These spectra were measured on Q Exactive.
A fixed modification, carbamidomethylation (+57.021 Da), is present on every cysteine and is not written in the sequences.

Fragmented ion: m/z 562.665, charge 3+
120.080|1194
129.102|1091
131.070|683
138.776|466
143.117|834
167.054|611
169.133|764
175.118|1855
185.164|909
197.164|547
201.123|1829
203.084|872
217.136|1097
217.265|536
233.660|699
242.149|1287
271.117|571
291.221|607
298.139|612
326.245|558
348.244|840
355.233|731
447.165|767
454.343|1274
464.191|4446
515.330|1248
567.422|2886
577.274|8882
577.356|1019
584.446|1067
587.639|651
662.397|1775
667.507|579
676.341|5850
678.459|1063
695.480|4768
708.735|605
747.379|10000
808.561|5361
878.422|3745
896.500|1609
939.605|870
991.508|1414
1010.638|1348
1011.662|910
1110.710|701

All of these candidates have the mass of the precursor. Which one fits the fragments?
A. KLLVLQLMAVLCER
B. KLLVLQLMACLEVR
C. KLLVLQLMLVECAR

Choose A, KLLVLQLMAVLCER.

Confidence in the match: secure
Peak annotations: 747.379 y6; 577.274 y4; 676.341 y5; 808.561 b7; 695.480 b6; 464.191 y3; 878.422 y7; 567.422 b5; 175.118 y1; 991.508 y8; 1010.638 b9; 242.149 internal LQ; 454.343 b4; 678.459 b6-NH3; 203.084 internal MA; 939.605 b8; 348.244 b6^2; 447.165 y3-NH3; 169.133 b3-H2O^2; 355.233 internal LQL; 326.245 internal LLV